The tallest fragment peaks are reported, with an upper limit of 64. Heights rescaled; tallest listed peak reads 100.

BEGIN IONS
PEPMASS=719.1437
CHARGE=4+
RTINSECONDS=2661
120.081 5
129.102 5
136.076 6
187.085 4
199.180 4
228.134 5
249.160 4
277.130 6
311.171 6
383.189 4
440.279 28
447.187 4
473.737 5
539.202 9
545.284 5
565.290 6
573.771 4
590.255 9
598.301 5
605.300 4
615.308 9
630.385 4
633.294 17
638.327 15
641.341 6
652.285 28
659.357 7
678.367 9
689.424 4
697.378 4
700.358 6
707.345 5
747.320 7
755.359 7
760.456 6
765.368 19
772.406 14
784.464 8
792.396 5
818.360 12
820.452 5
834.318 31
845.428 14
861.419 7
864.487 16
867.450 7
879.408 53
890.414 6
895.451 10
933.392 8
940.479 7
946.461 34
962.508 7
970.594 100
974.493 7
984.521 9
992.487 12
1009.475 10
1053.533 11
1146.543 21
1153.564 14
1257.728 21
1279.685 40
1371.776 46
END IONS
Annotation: 689.42 -> y6; 760.46 -> y7; 970.59 -> y9; 1257.73 -> y12; 1371.78 -> y13; 784.46 -> y15++; 539.20 -> b5; 652.29 -> b6; 765.37 -> b7; 383.19 -> b7++; 879.41 -> b8; 992.49 -> b9; 129.10 -> y1-H2O; 861.42 -> b8-H2O; 974.49 -> b9-H2O; 311.17 -> NPV internal
Hits:
1. HC[Carbamidomethyl]P[Oxidation]GAILNIISNPVNSTVPIAAETLKK (speculative, 35%)
2. other (fair, 65%)
Neutral mass: 2872.546 Da

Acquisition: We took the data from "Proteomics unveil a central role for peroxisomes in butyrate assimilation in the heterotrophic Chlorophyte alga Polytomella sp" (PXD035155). Source organism: Polytomella sp. SAG 198.80. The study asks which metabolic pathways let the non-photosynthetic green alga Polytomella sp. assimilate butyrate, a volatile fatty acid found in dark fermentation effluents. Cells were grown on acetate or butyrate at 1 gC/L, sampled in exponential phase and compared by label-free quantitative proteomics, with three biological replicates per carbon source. Sample conditions: strain: SAG 198.80; material: cells; medium: HBP medium with butyrate (1 gC/L); time: exponential growth phase. Cleavage enzyme: trypsin. What were the spectra measured on? Q Exactive HF.